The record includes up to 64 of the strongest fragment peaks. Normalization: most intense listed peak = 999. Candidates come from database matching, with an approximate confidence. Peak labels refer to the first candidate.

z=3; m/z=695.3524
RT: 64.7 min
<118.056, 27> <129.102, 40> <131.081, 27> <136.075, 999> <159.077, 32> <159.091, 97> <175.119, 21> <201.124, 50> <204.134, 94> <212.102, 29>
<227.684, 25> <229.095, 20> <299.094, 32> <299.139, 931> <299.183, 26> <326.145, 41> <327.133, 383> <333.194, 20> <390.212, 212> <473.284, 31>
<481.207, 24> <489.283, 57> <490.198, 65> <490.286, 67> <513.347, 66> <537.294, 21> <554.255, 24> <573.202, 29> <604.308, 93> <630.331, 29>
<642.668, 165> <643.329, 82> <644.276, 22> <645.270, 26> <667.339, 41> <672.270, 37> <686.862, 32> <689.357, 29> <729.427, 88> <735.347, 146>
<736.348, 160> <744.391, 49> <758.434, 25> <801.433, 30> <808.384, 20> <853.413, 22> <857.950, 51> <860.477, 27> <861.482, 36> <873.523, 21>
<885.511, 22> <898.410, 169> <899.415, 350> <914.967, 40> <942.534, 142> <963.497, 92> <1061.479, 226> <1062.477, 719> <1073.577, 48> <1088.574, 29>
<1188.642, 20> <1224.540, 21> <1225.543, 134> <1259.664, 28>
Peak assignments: a(2) at 131.081, b(2) at 159.077, imm(W) at 159.091, y(1) at 175.119, y(4) at 513.347, y(10) 2+ at 537.294, y(11) 2+ at 630.331, y(17) 3+ at 642.668, y(12) 2+ at 686.862, p-H2O 3+ at 689.357, y(6) at 729.427, y(13) 2+ at 744.391, b(8)-NH3 at 808.384, y(15) 2+ at 857.950, y(8) at 885.511, y(16) 2+ at 914.967, y(9) at 942.534, y(17) 2+ at 963.497, y(10) at 1073.577, y(11) at 1259.664
Interpretation: GTPNNIDIWMGGVSEPLKR
Confidence: high
Close rivals: none found
Mods: none; Chemical formula: C91H146N26O28S; Calculated monoisotopic mass: 2083.0521 Da; Error: -8.0 ppm; Bonds covered: 12 of 18; Protein: Myeloperoxidase (MPO, P05164); Species: Homo sapiens; Measured neutral mass: 2083.035 Da; Residues the ladder does not order: G1-T2, N5-I6, G12-V13, S14-E15, P16-K18

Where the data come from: Species sampled: Homo sapiens. Sample conditions: material: colon biopsy tissue; clinical group: severe ulcerative colitis; treatment: none (no infliximab history). The protease here was trypsin. Tandem mass spectra were obtained on Orbitrap Exploris 480 by means of HCD fragmentation.